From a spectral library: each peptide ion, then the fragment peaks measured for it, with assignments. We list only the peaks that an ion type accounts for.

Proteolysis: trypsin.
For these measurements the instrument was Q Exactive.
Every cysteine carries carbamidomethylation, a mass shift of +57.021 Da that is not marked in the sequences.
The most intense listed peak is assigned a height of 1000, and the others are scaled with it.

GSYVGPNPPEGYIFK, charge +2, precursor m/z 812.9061
-----
Masse 147.1122 Int. 85 y1
Masse 155.0808 Int. 21 GP internal
Masse 187.0704 Int. 24 EG internal
Masse 212.1019 Int. 135 PN internal
Masse 290.1122 Int. 424 b3-H2O
Masse 294.1801 Int. 88 y2
Masse 308.1226 Int. 252 b3
Masse 475.7513 Int. 87 y8++
Masse 657.3262 Int. 45 PPEGYI internal
Masse 853.4396 Int. 138 y7
Masse 950.4944 Int. 1000 y8
Masse 1064.5447 Int. 23 y9
Masse 1161.5874 Int. 229 y10
Masse 1218.6128 Int. 500 y11
-----
Probability correct: 99%

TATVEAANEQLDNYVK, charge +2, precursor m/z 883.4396
-----
Masse 147.1121 Int. 455 y1
Masse 173.0908 Int. 436 b2
Masse 173.1271 Int. 382 TV-CO internal
Masse 183.1121 Int. 105 TV-H2O internal
Masse 201.1226 Int. 648 TV internal
Masse 229.1169 Int. 116 VE internal
Masse 256.1281 Int. 688 b3-H2O
Masse 274.1382 Int. 256 b3
Masse 355.1952 Int. 429 b4-H2O
Masse 523.2845 Int. 225 y4
Masse 638.3118 Int. 213 y5
Masse 879.4535 Int. 207 y7
Masse 1122.5345 Int. 626 y9
Masse 1193.5714 Int. 1000 y10
Masse 1264.6094 Int. 851 y11
Masse 1393.6512 Int. 850 y12
-----
Probability correct: 99%

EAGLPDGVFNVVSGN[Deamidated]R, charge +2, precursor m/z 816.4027
-----
Masse 175.1181 Int. 254 y1
Masse 183.0755 Int. 84 b2-H2O
Masse 201.0859 Int. 46 b2
Masse 213.0862 Int. 22 PD internal
Masse 242.1478 Int. 23 AGL internal
Masse 258.1069 Int. 352 b3
Masse 270.1060 Int. 22 PDG internal
Masse 343.1947 Int. 160 VVSG internal
Masse 369.1730 Int. 47 PDGV internal
Masse 434.1983 Int. 48 y4
Masse 533.2629 Int. 53 y5
Masse 631.3086 Int. 299 y12++
Masse 746.3779 Int. 47 y7
Masse 893.4429 Int. 228 y8
Masse 1049.5323 Int. 174 y10
Masse 1164.5559 Int. 22 y11
Masse 1261.6117 Int. 1000 y12
-----
Probability correct: 98%

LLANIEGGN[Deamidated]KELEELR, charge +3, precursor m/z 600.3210
-----
Masse 175.1177 Int. 188 y1
Masse 186.0858 Int. 156 AN internal
Masse 199.1789 Int. 788 a2
Masse 227.1734 Int. 350 b2
Masse 288.2012 Int. 209 y2
Masse 299.1691 Int. 70 LAN internal
Masse 573.2883 Int. 81 y10++
Masse 628.8066 Int. 29 y11-H2O++
Masse 637.8129 Int. 195 y11++
Masse 659.3688 Int. 34 y5
Masse 694.3481 Int. 199 y12++
Masse 751.3745 Int. 191 y13++
Masse 786.8912 Int. 1000 y14++
Masse 788.4093 Int. 68 y6
Masse 843.4324 Int. 171 y15++
Masse 916.5093 Int. 70 y7
Masse 1145.5714 Int. 231 y10
Masse 1274.6105 Int. 178 y11
-----
Probability correct: 95%